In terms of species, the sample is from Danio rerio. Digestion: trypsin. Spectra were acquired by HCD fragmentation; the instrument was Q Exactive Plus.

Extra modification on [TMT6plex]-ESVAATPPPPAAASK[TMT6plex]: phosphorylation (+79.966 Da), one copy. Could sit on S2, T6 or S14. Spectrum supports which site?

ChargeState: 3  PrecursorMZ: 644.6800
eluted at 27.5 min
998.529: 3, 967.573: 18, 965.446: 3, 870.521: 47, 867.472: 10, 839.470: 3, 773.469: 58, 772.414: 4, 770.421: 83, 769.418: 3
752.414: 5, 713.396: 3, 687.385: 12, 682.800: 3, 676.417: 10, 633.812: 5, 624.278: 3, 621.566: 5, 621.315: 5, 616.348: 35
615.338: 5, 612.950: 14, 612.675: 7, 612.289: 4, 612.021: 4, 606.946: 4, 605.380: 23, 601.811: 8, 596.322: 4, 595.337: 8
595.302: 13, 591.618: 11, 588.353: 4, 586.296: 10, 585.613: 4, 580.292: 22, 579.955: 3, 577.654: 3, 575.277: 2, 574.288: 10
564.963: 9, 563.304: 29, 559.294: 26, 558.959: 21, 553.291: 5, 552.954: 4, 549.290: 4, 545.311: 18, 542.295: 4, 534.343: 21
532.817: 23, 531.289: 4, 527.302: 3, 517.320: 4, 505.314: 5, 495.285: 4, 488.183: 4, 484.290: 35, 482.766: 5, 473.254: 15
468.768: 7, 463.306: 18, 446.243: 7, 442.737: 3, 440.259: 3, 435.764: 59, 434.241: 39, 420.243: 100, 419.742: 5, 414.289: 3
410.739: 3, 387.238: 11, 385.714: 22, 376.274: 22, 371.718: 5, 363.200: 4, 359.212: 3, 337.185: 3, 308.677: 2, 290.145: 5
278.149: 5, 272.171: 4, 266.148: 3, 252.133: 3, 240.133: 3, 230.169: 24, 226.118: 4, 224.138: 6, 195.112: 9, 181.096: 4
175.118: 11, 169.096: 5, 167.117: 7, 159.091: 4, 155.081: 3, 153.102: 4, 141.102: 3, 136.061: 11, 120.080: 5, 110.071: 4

It is T6, and not S2, that fits b3 at 545.311, b4 at 616.348 and b5 at 687.385. Looking at y7++ at 435.764, y6 at 773.469 and y7 at 870.521, the match is with T6, not with S14. It sits on T6: [TMT6plex]-ESVAAT[Phospho]PPPPAAASK[TMT6plex].

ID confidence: 0.99
What each peak is: 141.102: int PA-CO, 167.117: int PP-CO, 169.096: int PA, 195.112: int PP, 230.169: whole tag, 240.133: int PAA, 266.148: int PPA, 337.185: int PPAA, 359.212: b1, 363.200: int PPPA, 376.274: y1, 387.238: y6++, 434.241: int PPPAA, 435.764: y7++, 446.243: b2, 463.306: y2, 484.290: y8++, 517.320: a3, 527.302: b3-H2O, 531.289: int PPPPAA, 532.817: y9++, 534.343: y3, 545.311: b3, 588.353: y4-NH3, 605.380: y4, 612.021: precursor-H3PO4+++, 616.348: b4, 676.417: y5, 687.385: b5, 770.421: b6-H3PO4, 773.469: y6, 867.472: b7-H3PO4, 870.521: y7, 965.446: b7, 967.573: y8